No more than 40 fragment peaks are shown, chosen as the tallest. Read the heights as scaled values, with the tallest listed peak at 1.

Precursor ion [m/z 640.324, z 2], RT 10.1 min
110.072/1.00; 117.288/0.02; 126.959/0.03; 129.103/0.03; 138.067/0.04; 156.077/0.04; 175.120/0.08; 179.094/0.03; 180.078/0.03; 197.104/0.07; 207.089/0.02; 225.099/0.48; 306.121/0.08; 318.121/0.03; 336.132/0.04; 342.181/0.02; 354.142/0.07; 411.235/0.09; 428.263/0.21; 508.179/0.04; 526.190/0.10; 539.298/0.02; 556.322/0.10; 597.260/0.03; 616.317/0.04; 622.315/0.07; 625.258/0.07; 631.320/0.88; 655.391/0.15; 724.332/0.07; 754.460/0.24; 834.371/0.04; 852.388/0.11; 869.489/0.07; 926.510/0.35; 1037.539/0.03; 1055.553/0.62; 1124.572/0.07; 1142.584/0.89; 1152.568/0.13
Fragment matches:
ion	m/z
immonium H	110.072
y11	1142.584
parent-H2O++	631.320
y10	1055.553
b2	225.099
y9	926.510
y7	754.460
y4	428.263
y6	655.391
b8	852.388
y5	556.322
b5	526.190
y4-NH3	411.235
y1	175.120
y11-H2O	1124.572
b6	625.258
y8	869.489
b3	354.142
b7	724.332
a2	197.104
b3-H2O	336.132
b5-H2O	508.179
b8-H2O	834.371
y10-H2O	1037.539
y5-NH3	539.298
b2-H2O	207.089
Proposed sequence: HSEGDVVQPGVR (confidence 99%)
Modified residues: none
Calculated mass: 1278.6317 Da
Cleavages seen: 9 of 11
Protein: Signal peptidase I (lepB, Q72E75)
Location: 124-135
Neutral mass: 1278.633 Da

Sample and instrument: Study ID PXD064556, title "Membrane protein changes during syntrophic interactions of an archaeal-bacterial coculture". Organisms in this study: Nitratidesulfovibrio vulgaris str. Hildenborough and Methanococcus maripaludis S2. Sample details: material: whole cells; medium: CCMA medium, anaerobic, 37 °C; time: stationary phase. Digestion protease: trypsin. Fragmentation: HCD; instrument: Orbitrap Exploris 480.